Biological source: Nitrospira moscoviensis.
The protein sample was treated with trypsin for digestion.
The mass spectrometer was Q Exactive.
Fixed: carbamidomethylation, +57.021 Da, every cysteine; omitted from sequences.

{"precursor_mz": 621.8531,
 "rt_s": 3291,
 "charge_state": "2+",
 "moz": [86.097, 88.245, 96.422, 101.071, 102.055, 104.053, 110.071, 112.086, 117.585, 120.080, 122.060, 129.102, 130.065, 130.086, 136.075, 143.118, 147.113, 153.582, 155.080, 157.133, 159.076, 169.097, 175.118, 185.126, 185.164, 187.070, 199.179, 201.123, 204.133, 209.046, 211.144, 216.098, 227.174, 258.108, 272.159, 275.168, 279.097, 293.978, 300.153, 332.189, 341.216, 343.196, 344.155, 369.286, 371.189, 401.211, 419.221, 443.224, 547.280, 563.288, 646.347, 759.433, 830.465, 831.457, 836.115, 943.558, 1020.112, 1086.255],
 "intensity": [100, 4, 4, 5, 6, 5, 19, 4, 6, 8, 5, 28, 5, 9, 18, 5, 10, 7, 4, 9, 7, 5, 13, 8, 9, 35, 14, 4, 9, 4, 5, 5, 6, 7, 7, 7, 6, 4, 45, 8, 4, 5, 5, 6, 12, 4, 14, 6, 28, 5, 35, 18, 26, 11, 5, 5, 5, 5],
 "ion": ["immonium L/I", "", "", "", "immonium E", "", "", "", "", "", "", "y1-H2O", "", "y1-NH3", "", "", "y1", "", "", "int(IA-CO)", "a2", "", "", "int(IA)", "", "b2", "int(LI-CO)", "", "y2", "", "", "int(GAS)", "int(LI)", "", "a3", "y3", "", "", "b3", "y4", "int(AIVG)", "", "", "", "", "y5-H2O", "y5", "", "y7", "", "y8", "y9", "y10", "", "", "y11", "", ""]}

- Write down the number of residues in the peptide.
  The peptide has 14 residues.

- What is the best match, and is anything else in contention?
  GELIAIVGASGAGK
Confidence: 0.99

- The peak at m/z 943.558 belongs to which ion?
  m/z: 943.558 | Ion: y11 | Description: the last 11 residues (IAIVGASGAGK), charge 1+

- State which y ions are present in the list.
  y1, y2, y3, y4, y5, y7, y8, y9, y10 and y11.

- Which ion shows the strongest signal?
  m/z 86.097 is immonium L/I: the immonium ion of leucine or isoleucine.

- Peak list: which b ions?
  b2 and b3.